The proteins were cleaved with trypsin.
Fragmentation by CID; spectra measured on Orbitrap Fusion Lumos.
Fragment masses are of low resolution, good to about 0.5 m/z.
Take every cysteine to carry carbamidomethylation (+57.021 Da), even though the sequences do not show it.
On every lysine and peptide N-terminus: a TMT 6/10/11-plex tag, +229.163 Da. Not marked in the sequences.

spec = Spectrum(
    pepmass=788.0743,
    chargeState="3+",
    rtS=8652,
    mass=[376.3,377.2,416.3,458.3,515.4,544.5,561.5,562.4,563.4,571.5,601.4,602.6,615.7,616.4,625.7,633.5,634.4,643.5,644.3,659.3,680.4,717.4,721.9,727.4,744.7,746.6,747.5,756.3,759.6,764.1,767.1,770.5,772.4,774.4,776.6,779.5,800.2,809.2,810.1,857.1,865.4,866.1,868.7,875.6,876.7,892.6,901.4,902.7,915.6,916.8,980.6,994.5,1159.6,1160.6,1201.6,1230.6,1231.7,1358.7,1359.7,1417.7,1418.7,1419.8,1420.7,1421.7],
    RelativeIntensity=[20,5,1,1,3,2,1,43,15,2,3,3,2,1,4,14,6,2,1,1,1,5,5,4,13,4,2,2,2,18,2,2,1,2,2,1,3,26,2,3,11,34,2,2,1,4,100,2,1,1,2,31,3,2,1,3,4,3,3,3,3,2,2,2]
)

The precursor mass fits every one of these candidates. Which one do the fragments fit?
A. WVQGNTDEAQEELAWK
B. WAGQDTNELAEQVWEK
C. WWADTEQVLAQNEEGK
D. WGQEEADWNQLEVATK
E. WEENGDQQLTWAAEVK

Answer: A
Count of matched b and y ions: 14 for A, 6 for B, 5 for C, 6 for D and 4 for E.

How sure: very high, 99%
Peaks accounted for:
ion	m/z
y1	376.3
y1 isotope	377.2
b1	416.3
b2	515.4
y2-H2O	544.5
y2	562.4
y2 isotope	563.4
y3	633.5
y3 isotope	634.4
b3	643.5
b11++	744.7
y4	746.6
y4 isotope	747.5
b12++	809.2
b13++	865.4
b14++	901.4
b6	915.6
b8	1159.6
b8 isotope	1160.6
b9	1230.6
b10	1358.7